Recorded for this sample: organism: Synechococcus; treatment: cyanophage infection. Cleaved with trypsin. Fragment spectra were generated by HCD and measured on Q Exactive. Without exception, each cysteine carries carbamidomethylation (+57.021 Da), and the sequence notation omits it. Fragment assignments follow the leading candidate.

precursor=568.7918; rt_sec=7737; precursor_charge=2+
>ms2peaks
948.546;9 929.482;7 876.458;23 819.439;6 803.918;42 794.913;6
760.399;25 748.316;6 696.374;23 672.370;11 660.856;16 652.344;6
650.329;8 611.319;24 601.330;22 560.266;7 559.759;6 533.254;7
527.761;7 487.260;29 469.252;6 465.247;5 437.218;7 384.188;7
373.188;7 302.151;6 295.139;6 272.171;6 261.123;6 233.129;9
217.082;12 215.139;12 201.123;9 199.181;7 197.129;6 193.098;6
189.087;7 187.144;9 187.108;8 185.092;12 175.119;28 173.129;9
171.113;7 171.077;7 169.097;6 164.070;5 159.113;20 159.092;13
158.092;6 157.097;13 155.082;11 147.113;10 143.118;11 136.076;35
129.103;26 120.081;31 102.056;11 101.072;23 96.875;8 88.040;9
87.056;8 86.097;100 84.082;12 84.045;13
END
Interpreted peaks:
86.10: immonium L/I
136.08: immonium Y
120.08: immonium F
487.26: y9++
175.12: y1
876.46: y8
601.33: y5
84.05: immonium E-H2O
672.37: y6
102.06: immonium E
233.13: a2
373.19: int. PGFA
302.15: int. PGF
261.12: b2
158.09: y1-NH3
819.44: y7
ID: YPGFAPESIR
Match confidence: 99%
Modified residues: none
Molecular formula: C53H77N13O15
Monoisotopic mass: 1135.5662 Da
Matched intensity: 40%
Cleavages seen: 6 of 9
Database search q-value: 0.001
Precursor neutral mass: 1135.569 Da
Termini: one end was not made by the enzyme
Stretches of unproven order: P6-I9